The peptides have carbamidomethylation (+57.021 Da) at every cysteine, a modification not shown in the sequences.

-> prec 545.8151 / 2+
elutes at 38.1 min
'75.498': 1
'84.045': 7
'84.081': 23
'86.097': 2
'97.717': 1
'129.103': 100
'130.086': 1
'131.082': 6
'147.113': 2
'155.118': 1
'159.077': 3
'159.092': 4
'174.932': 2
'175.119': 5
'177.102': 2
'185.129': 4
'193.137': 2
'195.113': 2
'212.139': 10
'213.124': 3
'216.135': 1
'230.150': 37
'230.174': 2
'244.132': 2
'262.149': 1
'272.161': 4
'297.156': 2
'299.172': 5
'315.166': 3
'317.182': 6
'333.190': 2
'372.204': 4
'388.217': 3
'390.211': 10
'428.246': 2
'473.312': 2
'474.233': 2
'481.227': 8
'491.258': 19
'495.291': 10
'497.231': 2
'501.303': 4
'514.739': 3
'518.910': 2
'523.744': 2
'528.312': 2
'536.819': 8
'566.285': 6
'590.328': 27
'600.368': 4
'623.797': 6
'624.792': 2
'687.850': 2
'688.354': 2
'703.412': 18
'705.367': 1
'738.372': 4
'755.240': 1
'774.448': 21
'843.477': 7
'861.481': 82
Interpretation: TKSALVTGASR
Estimated confidence: 99%
Modifications: none | Elemental formula: C45H83N15O16 | Explained intensity: 64% | From protein: 3-oxoacyl-[acyl-carrier-protein] reductase FabG (fabG, P0A0H9) | Residues: 4-14 | Protein's organism: Staphylococcus aureus | Order not fixed by the main ion series: none
Marked peaks:
'75.498': 1 [unassigned]
'84.045': 7 [unassigned]
'84.081': 23 [immonium K-17]
'86.097': 2 [immonium L/I]
'97.717': 1 [unassigned]
'129.103': 100 [unassigned]
'130.086': 1 [unassigned]
'131.082': 6 [SA-28 internal]
'147.113': 2 [unassigned]
'155.118': 1 [unassigned]
'159.077': 3 [SA internal]
'159.092': 4 [unassigned]
'174.932': 2 [unassigned]
'175.119': 5 [y1]
'177.102': 2 [unassigned]
'185.129': 4 [AL internal]
'193.137': 2 [unassigned]
'195.113': 2 [unassigned]
'212.139': 10 [b2-18]
'213.124': 3 [b2-17]
'216.135': 1 [KS internal]
'230.150': 37 [b2]
'230.174': 2 [unassigned]
'244.132': 2 [unassigned]
'262.149': 1 [y2]
'272.161': 4 [SAL internal]
'297.156': 2 [unassigned]
'299.172': 5 [b3-18]
'315.166': 3 [unassigned]
'317.182': 6 [b3]
'333.190': 2 [y3]
'372.204': 4 [y4-18]
'388.217': 3 [b4]
'390.211': 10 [y4]
'428.246': 2 [unassigned]
'473.312': 2 [a5]
'474.233': 2 [y5-17]
'481.227': 8 [unassigned]
'491.258': 19 [y5]
'495.291': 10 [y10^2+]
'497.231': 2 [unassigned]
'501.303': 4 [b5]
'514.739': 3 [unassigned]
'518.910': 2 [unassigned]
'523.744': 2 [unassigned]
'528.312': 2 [unassigned]
'536.819': 8 [unassigned]
'566.285': 6 [unassigned]
'590.328': 27 [y6]
'600.368': 4 [b6]
'623.797': 6 [unassigned]
'624.792': 2 [unassigned]
'687.850': 2 [unassigned]
'688.354': 2 [unassigned]
'703.412': 18 [y7]
'705.367': 1 [unassigned]
'738.372': 4 [unassigned]
'755.240': 1 [unassigned]
'774.448': 21 [y8]
'843.477': 7 [y9-18]
'861.481': 82 [y9]

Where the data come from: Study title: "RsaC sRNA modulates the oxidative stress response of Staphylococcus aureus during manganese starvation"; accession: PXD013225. In terms of species, the sample is from Staphylococcus aureus. The sample: material: cytoplasmic proteins; method: label-free nanoLC-MS/MS. Proteolysis was carried out with trypsin.